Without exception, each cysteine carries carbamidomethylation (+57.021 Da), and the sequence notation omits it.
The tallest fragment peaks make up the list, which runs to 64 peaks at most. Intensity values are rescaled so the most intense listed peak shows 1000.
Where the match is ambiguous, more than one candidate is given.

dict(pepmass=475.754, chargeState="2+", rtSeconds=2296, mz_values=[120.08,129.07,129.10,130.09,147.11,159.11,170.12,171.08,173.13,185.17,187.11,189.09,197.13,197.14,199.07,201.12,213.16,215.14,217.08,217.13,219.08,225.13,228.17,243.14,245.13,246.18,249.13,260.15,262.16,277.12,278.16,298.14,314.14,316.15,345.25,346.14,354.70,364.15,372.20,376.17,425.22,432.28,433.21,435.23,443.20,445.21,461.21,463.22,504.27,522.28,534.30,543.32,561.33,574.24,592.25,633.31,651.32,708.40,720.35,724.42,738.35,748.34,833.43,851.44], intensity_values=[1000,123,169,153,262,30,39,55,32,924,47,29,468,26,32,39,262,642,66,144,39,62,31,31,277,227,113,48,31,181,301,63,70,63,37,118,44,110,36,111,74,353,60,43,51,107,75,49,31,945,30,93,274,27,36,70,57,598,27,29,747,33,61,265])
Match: VLSEPFMK
Match confidence: 99%
Modified residues: none
Matched intensity: 59%
Bond coverage: 7 of 7
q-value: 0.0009
From protein: ATP-dependent helicase brm (LOC113492515, A0A7E5VBY5)
Protein positions: 1536-1543
Neutral mass: 949.493 Da
Order taken from the database: none
Interpreted peaks: 120.08: imm(F), 522.28: y4, 185.17: a2, 738.35: y6, 278.16: y2, 245.13: int(PF), 851.44: y7, 147.11: y1, 213.16: b2, 129.10: y1-18, 130.09: y1-17, 217.13: int(PF-28), 376.17: int(PFM), 461.21: int(SEPF), 425.22: y3, 633.31: y5-18, 314.14: int(SEP), 217.08: int(SE), 833.43: y7-18, 651.32: y5, 260.15: y2-18, 201.12: int(LS), 173.13: int(LS-28), 199.07: int(SE-18), 504.27: y4-18, 189.09: int(SE-28), 720.35: y6-18

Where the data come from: Sample: Trichoplusia ni. Protein digestion was performed with trypsin. Mass spectrometer Orbitrap Exploris 480, fragmentation HCD.